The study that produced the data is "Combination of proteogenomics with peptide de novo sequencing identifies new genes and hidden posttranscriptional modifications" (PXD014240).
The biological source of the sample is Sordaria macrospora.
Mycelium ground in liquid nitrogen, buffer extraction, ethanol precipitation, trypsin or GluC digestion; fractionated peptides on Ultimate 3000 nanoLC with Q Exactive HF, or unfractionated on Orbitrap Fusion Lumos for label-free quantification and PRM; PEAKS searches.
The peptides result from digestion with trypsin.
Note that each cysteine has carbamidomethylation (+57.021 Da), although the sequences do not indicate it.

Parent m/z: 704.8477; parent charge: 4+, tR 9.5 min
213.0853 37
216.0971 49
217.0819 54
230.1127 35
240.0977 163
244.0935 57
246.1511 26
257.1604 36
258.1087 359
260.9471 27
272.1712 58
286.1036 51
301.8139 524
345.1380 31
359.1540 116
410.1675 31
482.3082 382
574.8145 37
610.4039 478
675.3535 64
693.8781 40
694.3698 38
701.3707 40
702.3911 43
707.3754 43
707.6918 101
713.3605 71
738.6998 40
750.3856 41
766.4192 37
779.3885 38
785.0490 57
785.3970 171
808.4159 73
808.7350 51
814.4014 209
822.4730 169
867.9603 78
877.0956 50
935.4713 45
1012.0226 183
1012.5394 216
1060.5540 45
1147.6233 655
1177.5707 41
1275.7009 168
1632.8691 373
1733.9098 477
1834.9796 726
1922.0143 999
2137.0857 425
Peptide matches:
1) STSTSSENTSTTTQQKPNNPDKPIPR: firm
PTMs: none
Calculated mass: 2815.3584 Da
Intensity explained: 74%
Protein: Co-chaperone HscB C-terminal oligomerisation domain-containing protein (SMACR_00306, A0A8S9A543)
Protein positions: 78-103
Taxon: Sordaria macrospora
Order not shown by the fragments: S1-S5, S6-E7, P17-N19, P20-D21, P23-I24, P25-R26
Peak annotations: internal PD = 213.0853 | internal NT = 216.0971 | internal SE = 217.0819 | internal TQ = 230.1127 | internal EN = 244.0935 | internal QK = 257.1604 | b3-H2O = 258.1087 | y2 = 272.1712 | internal ENT = 345.1380 | b4-H2O = 359.1540 | y4 = 482.3082 | y5 = 610.4039 | y12-NH3^2 = 693.8781 | y12^2 = 702.3911 | y13^2 = 766.4192 | y21^3 = 785.0490 | y14-NH3^2 = 808.4159 | y7 = 822.4730 | y18^2 = 1012.0226 | y19-NH3^2 = 1060.5540 | y10 = 1147.6233 | y11 = 1275.7009 | y14 = 1632.8691 | y15 = 1733.9098 | y16 = 1834.9796 | y17 = 1922.0143 | y19 = 2137.0857